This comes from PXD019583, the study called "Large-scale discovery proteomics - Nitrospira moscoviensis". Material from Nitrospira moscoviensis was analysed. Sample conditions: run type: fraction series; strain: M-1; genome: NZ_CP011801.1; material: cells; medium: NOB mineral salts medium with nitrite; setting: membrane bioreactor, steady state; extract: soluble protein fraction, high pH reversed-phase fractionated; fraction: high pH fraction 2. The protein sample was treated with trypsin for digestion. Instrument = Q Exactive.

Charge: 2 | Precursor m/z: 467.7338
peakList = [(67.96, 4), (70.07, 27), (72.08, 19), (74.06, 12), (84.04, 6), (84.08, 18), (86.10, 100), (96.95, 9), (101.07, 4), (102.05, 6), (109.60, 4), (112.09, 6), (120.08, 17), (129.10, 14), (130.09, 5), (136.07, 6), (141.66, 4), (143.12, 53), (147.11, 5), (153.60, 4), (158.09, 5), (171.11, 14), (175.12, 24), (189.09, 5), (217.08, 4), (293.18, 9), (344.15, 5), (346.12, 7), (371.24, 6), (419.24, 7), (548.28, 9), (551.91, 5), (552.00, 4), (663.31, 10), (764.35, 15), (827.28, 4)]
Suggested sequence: GLTDEMLR
Certainty: 0.99
Modifications: none | Intensity explained: 62% | Bonds covered: 5 of 7 | Protein: Probable DNA ligase (lig, A0A0K2GHU0) | Residues: 427-434 | Neutral mass: 933.453 Da | Residues the ladder does not order: G1-L2, M6-L7
Fragment annotation:
86.10: Imm-L/I
143.12: a2
175.12: y1
764.35: y6
171.11: b2
74.06: Imm-T
663.31: y5
548.28: y4
346.12: internal TDE
419.24: y3
84.04: Imm-E-18
112.09: Imm-R-17
102.05: Imm-E
189.09: internal TD-28
158.09: y1-17
217.08: internal TD